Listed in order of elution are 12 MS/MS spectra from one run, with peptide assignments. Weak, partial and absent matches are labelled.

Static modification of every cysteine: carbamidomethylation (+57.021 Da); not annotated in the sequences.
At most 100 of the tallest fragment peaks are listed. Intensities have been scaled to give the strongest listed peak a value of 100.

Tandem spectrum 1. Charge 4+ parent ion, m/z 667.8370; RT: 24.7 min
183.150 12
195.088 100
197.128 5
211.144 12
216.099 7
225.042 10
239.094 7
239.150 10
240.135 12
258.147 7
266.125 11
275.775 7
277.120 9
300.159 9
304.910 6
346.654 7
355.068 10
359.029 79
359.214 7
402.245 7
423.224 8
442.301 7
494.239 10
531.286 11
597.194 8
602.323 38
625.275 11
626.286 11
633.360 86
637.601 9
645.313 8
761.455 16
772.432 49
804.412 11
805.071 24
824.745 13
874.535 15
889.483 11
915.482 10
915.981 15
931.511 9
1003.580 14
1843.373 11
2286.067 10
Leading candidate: GHADLMQHKEATSQEELKPLFEK via the M+2 peak
Confidence: 0.90
Elemental formula: C116H184N32O38S
Calculated mass: 2665.3170 Da
Explained intensity: 39%
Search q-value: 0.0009
Protein: Betaine--homocysteine S-methyltransferase 1 (bhmt, B5DGE7)
Annotation: 195.088: b2, 633.360: y5, 761.455: y6, 874.535: y7, 1003.580: y8, 824.745: y21+++, 266.125: b3, 625.275: b6, 494.239: b5, 423.224: y3, 258.147: y2-H2O

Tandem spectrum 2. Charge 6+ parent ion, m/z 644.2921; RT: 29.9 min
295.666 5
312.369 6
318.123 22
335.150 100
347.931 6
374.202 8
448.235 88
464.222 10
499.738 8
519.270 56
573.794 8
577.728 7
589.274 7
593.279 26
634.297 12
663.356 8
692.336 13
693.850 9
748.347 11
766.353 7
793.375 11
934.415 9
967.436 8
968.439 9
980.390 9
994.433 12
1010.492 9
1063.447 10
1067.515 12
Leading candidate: STKGPFAQCHAVVPPQEHFEECMKEGEGGDALCR via the M+2 peak
Confidence: 0.90
Elemental formula: C162H248N48O54S4
Calculated mass: 3857.7018 Da
Explained intensity: 72%
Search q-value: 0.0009
Annotation: 335.150: y2, 448.235: y3, 519.270: y4, 593.279: b11++, 318.123: y2-NH3, 692.336: b13++, 634.297: y5, 748.347: y7, 1063.447: y10, 934.415: y9, 374.202: b4, 589.274: PPQEH internal

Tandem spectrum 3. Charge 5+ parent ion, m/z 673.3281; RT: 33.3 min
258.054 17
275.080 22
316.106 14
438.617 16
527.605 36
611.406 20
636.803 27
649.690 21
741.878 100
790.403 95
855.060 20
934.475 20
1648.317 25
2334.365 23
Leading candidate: CNPSVGLICHNKDQGTPPICYNYEIRVR via the M+2 peak
Confidence: 0.60
Annotation: 741.878: y11++, 790.403: y12++, 636.803: y9++, 275.080: b2, 258.054: b2-NH3

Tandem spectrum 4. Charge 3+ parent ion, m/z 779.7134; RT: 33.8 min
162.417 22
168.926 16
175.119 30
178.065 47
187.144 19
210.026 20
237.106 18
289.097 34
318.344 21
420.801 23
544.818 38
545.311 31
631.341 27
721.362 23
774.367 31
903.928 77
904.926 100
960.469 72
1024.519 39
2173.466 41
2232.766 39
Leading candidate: CQKICEQWDALGSLTQSRR via the M+1 peak
Confidence: 0.90
Elemental formula: C96H158N32O32S2
Calculated mass: 2335.1161 Da
Explained intensity: 38%
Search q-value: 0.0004
Annotation: 903.928: y15++, 960.469: y16++, 1024.519: y17++, 544.818: y10++, 289.097: b2, 175.119: y1

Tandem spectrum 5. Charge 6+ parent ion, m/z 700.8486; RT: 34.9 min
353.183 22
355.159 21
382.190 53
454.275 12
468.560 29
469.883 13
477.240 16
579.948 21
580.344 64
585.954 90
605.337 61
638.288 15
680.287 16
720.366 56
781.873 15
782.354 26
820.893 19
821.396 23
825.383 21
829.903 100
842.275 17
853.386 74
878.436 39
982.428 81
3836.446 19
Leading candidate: LHMVEDGAEPQELTEALGPKPSIPPGTPDDEKVDTSNRK via the M+2 peak
Confidence: 0.55
Annotation: 829.903: y15++, 585.954: y16+++, 982.428: b9, 853.386: b8, 605.337: y5, 720.366: y6, 382.190: b3, 878.436: y16++, 468.560: y12+++, 782.354: b7, 821.396: y15-NH3++, 353.183: PPGT internal, 355.159: EPQ internal, 820.893: y15-H2O++

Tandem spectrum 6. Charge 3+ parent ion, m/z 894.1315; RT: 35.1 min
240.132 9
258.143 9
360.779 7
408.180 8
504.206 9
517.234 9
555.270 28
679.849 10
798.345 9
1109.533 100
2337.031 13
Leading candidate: EKNYPKQTQIQVLPCGGETTLFK via the M+1 peak
Confidence: 0.60
Annotation: 1109.533: y10, 555.270: y10++, 679.849: b11++, 517.234: b4-H2O, 258.143: b2, 240.132: b2-H2O

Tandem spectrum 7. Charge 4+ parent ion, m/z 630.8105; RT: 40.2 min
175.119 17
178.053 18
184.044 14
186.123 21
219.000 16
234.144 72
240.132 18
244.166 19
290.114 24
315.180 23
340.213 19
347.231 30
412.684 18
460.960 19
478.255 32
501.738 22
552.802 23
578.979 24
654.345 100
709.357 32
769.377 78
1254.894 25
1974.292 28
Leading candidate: KWKTDNVM(+15.99)ILGDFN(+0.98)ADGSYLSK via the M+1 peak
Confidence: 0.55
Other possibilities: KWKTDNVM(+15.99)ILGDFNADGSYLSK via the M+2 peak, probability 0.25; KWKTDN(+0.98)VM(+15.99)ILGDFNADGSYLSK via the M+1 peak, probability 0.10
Either deamidation, or the instrument picked a heavier isotope.
Annotation under the best match: 654.345: y6, 769.377: y7, 234.144: y2, 709.357: b12++, 347.231: y3, 315.180: b2, 501.738: b8-NH3++

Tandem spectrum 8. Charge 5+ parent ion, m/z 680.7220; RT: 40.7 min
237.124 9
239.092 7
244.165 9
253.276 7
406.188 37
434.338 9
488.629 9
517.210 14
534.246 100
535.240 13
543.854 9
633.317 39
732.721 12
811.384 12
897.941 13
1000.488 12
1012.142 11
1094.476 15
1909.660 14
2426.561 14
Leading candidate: TAICEIMNSKVFEECHKAVSPDAFVQACR via the M+2 peak
Confidence: 0.60
Annotation: 534.246: y4, 633.317: y5, 406.188: y3, 517.210: y4-NH3, 811.384: b21+++

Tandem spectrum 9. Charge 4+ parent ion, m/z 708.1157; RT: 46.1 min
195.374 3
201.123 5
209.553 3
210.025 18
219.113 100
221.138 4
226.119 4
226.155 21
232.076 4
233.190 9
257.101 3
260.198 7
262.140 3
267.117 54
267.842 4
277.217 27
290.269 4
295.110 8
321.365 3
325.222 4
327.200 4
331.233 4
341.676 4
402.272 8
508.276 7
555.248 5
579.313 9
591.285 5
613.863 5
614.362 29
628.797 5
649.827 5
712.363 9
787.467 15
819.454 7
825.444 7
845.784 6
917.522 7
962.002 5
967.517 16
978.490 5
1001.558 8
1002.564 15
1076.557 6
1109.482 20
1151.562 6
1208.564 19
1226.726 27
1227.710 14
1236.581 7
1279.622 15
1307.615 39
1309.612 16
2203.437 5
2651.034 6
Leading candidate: YMACCLLYRGDVVPKDVNSAIAAIK via the M+2 peak
Confidence: 0.90
Elemental formula: C124H203N33O36S3
Calculated mass: 2826.4231 Da
Explained intensity: 28%
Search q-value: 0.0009
Annotation: 267.117: a2, 614.362: y12++ isotope, 1226.726: y12, 787.467: y8, 1002.564: y10 isotope, 1001.558: y10, 402.272: y4, 295.110: b2, 260.198: y2, 613.863: y12++, 331.233: y3, 325.222: VPK internal

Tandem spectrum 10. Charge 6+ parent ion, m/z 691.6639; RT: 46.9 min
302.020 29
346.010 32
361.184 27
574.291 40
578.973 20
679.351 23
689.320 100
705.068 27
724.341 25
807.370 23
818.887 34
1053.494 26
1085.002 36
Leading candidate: ITGHQNRVGPDTERVYDDDFFESLHGVANALDNVDAR via the M+2 peak
Confidence: 0.35
Other possibilities: ITGHQNRVGPDTERVYDDDFFESLHGVAN(+0.98)ALDNVDAR via the M+1 peak, probability 0.20
Either deamidation, or the instrument picked a heavier isotope.
Annotation under the best match: 689.320: y6, 574.291: y5, 1085.002: b19++, 361.184: y3

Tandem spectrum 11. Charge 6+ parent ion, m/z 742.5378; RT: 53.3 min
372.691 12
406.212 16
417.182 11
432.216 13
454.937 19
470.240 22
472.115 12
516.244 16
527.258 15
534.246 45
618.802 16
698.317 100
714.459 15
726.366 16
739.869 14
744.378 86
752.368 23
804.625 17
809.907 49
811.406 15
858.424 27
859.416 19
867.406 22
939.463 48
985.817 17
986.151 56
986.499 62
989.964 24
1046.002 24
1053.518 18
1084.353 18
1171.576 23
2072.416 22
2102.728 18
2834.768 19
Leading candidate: SRPQNDLQNVTLQPGDFVVHIINMDWGMKEKN(+0.98)PINNMR
Confidence: 0.80
Annotation: 698.317: b6, 744.378: y6, 986.151: y25+++, 809.907: y13++, 939.463: b8, 534.246: y4, 989.964: y16++, 1171.576: y19++, 867.406: y14++, 470.240: b8++, 859.416: y7, 1053.518: b9, 618.802: b11-NH3++, 406.212: b7++, 516.244: PGDFV internal, 811.406: b7, 527.258: b9++, 372.691: y6++

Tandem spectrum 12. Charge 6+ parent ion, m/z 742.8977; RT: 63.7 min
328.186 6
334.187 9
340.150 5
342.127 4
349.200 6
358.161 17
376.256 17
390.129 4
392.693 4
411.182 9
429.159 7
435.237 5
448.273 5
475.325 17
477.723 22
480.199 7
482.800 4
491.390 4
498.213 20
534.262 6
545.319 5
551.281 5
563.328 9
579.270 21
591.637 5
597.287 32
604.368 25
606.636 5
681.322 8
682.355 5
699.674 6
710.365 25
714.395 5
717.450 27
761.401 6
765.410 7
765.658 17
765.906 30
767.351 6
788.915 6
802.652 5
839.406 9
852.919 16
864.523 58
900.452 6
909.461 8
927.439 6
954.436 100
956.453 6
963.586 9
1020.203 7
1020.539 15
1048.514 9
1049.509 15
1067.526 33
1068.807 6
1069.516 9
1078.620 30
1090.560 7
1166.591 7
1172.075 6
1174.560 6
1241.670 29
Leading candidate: CLHSVLEDLVLIPVHTKPEDSVKELDELYDVFLEVTKK via the M+2 peak
Confidence: 0.90
Elemental formula: C202H325N47O63S
Calculated mass: 4449.3393 Da
Explained intensity: 71%
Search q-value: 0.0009
Annotation: 954.436: b8, 864.523: y7, 1067.526: b9, 597.287: b5, 1078.620: y9, 1241.670: y10, 717.450: y6, 710.365: b6, 604.368: y5, 477.723: b8++, 579.270: b5-H2O, 498.213: b4, 358.161: LED internal, 376.256: y3, 475.325: y4, 1049.509: b9-H2O, 1020.539: y26+++ isotope, 563.328: PVHTK internal, 411.182: b3, 839.406: b7, 334.187: PVH internal, 963.586: y8, 1166.591: b10, 429.159: PEDS internal, 1020.203: y26+++, 480.199: b4-H2O, 328.186: DLV internal, 534.262: b9++, 340.150: LED-H2O internal, 435.237: PVHT internal

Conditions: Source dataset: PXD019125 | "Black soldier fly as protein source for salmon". The origin of the sample is Salmo salar. Skin mucus soluble protein (20 µg in PBS, pH 8 with ammonium bicarbonate) digested with trypsin overnight; nanoLC (Ultimate 3000) coupled to Q Exactive LC-MS/MS; MaxQuant label-free (MaxLFQ) quantification against salmon proteome. The proteins had been digested by trypsin. Spectra were acquired by HCD fragmentation; the instrument was Q Exactive.